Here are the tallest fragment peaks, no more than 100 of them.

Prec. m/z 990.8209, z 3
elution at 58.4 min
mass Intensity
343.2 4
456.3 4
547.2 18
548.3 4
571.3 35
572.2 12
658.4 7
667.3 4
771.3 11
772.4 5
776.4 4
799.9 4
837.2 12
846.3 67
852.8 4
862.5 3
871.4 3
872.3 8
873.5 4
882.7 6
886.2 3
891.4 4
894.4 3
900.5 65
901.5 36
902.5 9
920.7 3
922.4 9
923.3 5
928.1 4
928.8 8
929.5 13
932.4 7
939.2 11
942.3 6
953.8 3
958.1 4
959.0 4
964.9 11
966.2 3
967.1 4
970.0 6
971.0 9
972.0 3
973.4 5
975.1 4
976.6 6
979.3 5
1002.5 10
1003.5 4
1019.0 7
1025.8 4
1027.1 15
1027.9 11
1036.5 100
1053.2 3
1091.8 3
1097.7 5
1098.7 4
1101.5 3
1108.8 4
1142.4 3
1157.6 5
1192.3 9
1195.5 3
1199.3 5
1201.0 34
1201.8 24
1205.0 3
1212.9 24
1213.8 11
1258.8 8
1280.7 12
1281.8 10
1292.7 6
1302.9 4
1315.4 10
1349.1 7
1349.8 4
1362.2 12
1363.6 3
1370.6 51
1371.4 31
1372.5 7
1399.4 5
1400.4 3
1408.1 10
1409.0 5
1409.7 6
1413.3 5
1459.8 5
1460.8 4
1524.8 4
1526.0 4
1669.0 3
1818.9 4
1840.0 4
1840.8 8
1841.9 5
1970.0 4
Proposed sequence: (+229.16)-LLDSLEPPGEPGPSTNIPENDTVDGR plus a sodium ion in place of a proton (+21.982 Da), site not determined (possible)
What each peak is:
  343.2 b1
  456.3 b2
  547.2 y5
  548.3 y5 iso1
  571.3 b3
  572.2 b3 iso1
  658.4 b4
  771.3 b5
  772.4 b5 iso1
  776.4 y7
  871.4 b15^2
  900.5 b6
  901.5 b6 iso1
  928.8 b16^2
  939.2 y18^2
  1002.5 y9
  1003.5 y9 iso1
  1027.1 y20-18^2
  1036.5 y20^2
  1201.0 y23^2
  1212.9 b21^2
  1370.6 b24^2

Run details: Source organism: Homo sapiens. Conditions of this sample: material: cells (streptavidin-enriched proximity-labeled proteins); genotype: doxycycline-inducible AT1R-APEX overexpression; extract: biotin-streptavidin enrichment; method: TMT multiplexed labeling, Orbitrap. Proteolysis was carried out with trypsin. The experiment used CID for fragmentation. MS2 resolution: low (0.5 m/z tolerance).